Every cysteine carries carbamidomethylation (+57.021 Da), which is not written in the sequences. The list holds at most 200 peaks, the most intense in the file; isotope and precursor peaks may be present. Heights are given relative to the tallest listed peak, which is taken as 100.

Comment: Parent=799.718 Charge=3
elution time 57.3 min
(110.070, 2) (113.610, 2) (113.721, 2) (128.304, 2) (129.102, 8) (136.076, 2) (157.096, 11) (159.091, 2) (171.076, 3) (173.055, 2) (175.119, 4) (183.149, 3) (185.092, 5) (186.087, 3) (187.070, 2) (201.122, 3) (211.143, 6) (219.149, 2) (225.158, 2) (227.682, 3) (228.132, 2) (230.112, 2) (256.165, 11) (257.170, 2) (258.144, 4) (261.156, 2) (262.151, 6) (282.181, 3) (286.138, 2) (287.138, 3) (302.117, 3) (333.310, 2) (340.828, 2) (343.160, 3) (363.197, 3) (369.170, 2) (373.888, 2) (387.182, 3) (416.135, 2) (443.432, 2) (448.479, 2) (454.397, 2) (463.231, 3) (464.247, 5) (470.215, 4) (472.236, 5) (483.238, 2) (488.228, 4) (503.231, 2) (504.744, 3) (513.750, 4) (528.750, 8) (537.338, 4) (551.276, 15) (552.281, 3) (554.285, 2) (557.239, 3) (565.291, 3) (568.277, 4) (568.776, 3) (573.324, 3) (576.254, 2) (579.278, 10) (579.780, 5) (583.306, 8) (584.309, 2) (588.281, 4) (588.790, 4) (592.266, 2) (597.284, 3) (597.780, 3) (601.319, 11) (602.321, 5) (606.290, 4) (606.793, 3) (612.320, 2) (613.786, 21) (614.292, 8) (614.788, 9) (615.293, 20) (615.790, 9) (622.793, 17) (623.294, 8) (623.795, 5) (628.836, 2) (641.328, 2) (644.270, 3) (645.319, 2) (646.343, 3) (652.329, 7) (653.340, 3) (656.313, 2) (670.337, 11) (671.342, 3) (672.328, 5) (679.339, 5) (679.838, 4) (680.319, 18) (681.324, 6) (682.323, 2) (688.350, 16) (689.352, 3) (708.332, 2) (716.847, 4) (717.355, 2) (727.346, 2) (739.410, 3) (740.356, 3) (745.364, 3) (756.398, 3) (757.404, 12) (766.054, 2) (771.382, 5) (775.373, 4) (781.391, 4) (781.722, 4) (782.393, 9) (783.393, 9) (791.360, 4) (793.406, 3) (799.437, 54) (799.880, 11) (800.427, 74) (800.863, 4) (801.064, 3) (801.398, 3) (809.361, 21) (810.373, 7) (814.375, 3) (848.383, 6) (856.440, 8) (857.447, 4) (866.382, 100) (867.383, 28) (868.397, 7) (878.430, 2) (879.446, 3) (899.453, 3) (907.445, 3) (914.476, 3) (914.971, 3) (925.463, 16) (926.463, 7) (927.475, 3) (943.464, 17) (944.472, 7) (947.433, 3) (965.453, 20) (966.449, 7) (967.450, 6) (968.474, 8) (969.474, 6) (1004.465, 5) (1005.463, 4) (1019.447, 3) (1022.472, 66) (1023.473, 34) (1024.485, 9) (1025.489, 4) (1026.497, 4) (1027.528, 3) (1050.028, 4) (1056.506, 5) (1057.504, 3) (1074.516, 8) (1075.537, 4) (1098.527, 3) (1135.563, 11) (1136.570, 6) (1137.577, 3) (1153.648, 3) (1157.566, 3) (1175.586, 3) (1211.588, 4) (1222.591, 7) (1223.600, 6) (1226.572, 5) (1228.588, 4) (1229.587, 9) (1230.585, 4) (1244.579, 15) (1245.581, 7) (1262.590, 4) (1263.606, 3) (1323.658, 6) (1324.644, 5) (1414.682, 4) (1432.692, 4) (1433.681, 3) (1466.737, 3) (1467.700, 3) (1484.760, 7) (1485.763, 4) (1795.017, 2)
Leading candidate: SPTTTLSPASMTSLGVGEESTTSR (prob. 98%)
PTMs: none
Molecular formula: C97H165N27O41S
Explained intensity: 48%
Backbone bonds with an ion: 21 of 23
Protein match: Mucin-12 (MUC12, Q9UKN1)
Species: Homo sapiens
Precursor neutral mass: 2396.132 Da
Stretches of unproven order: S1-P2, P8-A9
Matched peaks:
866.382,y8
1022.472,y10
1023.473,y10 isotope
867.383,y8 isotope
809.361,y7
965.453,y9
680.319,y6
943.464,b10
688.350,b7
925.463,b10-18
1244.579,b13-18
551.276,y5
601.319,b6
670.337,b7-18
1135.563,y11
157.096,a2
1024.485,y10 2nd isotope
1074.516,b11
583.306,b6-18
856.440,b9
1222.591,y12
966.449,y9 isotope
944.472,b10 isotope
1245.581,b13-18 isotope
926.463,b10-18 isotope
1223.600,y12 isotope
1136.570,y11 isotope
848.383,y8-18
967.450,y9 2nd isotope
262.151,y2
681.324,y6 isotope
464.247,y4
1056.506,y21(2+)
185.092,b2
602.321,b6 isotope
1004.465,y10-18
488.228,b5
1262.590,b13
1432.692,b15
1025.489,y10 3rd isotope
791.360,y7-18
175.119,y1
1005.463,y10-18 isotope
258.144,a3
1414.682,b15-18
857.447,b9 isotope
568.277,y11(2+)
363.197,y3
1137.577,y11 2nd isotope
689.352,b7 isotope
343.160,int SPAS
387.182,b4
568.776,y11(2+) isotope
573.324,a6
201.122,int LS
947.433,y9-18
671.342,b7-18 isotope
552.281,y5 isotope
1098.527,y22-17(2+)
682.323,y6 2nd isotope
584.309,b6-18 isotope
286.138,b3
369.170,b4-18
187.070,int GE
503.231,y10-17(2+)

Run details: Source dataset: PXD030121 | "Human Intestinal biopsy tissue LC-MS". Taxonomy: Homo sapiens. Sample details: material: colon biopsy tissue; clinical group: severe ulcerative colitis; treatment: none (no infliximab history). Proteins were digested with trypsin. Instrument: Orbitrap Exploris 480, HCD.